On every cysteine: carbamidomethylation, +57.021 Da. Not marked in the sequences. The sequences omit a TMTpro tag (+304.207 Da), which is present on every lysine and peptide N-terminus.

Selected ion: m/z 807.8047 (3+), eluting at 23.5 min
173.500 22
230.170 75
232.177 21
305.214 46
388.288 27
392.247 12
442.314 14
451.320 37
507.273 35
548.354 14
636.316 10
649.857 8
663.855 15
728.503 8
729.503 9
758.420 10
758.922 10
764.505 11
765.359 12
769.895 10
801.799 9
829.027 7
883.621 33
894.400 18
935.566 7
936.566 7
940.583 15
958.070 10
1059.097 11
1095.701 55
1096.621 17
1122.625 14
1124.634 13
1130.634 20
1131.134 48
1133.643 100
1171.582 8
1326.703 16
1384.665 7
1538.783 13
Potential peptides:
- SDEEEKPDKK (99%)
Intensity explained: 45%; Backbone bonds with an ion: 8 of 9; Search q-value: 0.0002; Protein match: Transcription elongation factor A like 3 (Tceal6, M0RBL8); Position in protein: 30-39; Organism: Rattus norvegicus; Precursor neutral mass: 2420.392 Da; Residues the ladder does not order: P7-D8
Interpreted peaks: 451.320 y1, 883.621 y2, 442.314 y2++, 1095.701 y4, 548.354 y4++, 764.505 y5++, 829.027 y6++, 958.070 y8++, 392.247 b1, 507.273 b2, 636.316 b3, 765.359 b4, 894.400 b5, 1326.703 b6, 663.855 b6++, 1538.783 b8, 769.895 b8++, 801.799 precursor-H2O+++, 305.214 cleaved tag

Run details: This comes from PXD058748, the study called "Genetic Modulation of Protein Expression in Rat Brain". Species: Rattus norvegicus. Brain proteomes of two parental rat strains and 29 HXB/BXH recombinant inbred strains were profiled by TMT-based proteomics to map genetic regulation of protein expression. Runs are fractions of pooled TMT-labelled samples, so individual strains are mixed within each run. Digestion protease: trypsin. Acquired on Orbitrap Fusion with HCD.